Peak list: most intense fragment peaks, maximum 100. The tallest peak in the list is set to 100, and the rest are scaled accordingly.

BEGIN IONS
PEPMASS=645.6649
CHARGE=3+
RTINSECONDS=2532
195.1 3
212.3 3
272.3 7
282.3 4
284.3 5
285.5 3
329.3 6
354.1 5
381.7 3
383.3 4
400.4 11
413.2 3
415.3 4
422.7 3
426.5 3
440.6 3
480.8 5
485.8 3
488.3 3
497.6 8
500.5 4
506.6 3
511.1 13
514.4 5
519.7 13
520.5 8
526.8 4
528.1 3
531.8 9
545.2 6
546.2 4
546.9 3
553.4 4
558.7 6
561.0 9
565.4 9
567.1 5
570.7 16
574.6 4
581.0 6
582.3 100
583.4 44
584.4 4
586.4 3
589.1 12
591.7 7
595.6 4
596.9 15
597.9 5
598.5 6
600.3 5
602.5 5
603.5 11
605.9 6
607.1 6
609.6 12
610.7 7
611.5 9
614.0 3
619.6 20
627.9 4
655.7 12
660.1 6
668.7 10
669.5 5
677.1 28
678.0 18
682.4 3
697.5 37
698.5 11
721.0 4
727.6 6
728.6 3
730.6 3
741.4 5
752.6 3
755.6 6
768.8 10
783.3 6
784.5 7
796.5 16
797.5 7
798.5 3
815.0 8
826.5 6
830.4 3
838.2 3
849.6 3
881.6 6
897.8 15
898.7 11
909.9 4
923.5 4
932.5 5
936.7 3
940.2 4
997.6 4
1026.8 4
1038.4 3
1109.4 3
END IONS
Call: KRN[Deamidated]PEPWETVDPNVPR
P(correct): 90%
Precursor mass error: +4.3 ppm | Matched intensity: 40% | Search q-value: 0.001
Peak annotations: y2 = 272.3, b3 = 400.4, b4 = 497.6, b8-18^2+ = 511.1, b8^2+ = 519.7, y5-17 = 565.4, b9^2+ = 570.7, y5 = 582.3, y5 isotope = 583.4, y11^2+ = 655.7, y6 = 697.5, y6 isotope = 698.5, y13^2+ = 768.8, y7 = 796.5, y7 isotope = 797.5, y8 = 897.8

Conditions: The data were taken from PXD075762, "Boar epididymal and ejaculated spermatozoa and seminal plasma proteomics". Sampled organism(s): Sus scrofa domesticus. Recorded for this sample: strain: Pietrain; material: ejaculated spermatozoa; health: mature fertile; fraction: gel band 19; extract: SDS extraction, SDS-PAGE in-gel tryptic digest. Protein cleavage by trypsin. Which instrument and fragmentation? LTQ Orbitrap Velos and CID. Fragment tolerance: 0.5 m/z.